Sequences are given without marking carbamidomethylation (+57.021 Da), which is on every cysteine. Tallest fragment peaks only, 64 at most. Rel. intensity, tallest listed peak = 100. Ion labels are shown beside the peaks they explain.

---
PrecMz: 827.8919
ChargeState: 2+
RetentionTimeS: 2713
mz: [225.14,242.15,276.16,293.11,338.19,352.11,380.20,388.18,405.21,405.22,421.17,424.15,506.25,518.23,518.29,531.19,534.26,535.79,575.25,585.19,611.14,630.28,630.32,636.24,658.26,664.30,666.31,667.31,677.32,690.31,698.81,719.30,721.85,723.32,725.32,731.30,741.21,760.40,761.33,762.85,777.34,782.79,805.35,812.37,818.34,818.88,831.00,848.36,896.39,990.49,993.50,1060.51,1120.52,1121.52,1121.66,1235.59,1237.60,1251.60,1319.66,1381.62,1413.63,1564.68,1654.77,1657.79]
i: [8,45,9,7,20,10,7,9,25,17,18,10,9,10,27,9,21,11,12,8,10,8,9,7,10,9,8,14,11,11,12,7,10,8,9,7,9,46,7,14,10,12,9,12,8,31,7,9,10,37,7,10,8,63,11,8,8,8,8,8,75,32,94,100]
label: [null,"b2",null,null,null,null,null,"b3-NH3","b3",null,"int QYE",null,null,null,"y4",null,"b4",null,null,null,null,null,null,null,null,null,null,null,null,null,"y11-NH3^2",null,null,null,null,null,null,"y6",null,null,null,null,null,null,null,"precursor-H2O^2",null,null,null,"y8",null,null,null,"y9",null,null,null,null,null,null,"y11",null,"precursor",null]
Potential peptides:
- IQYEMTENQLETR, high, 99%
Molecular formula: C69H111N19O26S
Theoretical neutral mass: 1653.7668 Da
Intensity explained: 46%
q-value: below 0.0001
Source protein: ABC-type multidrug transport system, ATPase and permease component (SAMN05444388_105151, A0A1M5NWF7)
Observed mass: 1653.769 Da
Stretches of unproven order: I1-Q2, T6-E7, N8-Q9, L10-R13

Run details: Sample organism: Flavobacterium johnsoniae. Experimental condition: medium: CYE medium. Cleaved with trypsin. Spectrometer: timsTOF Pro.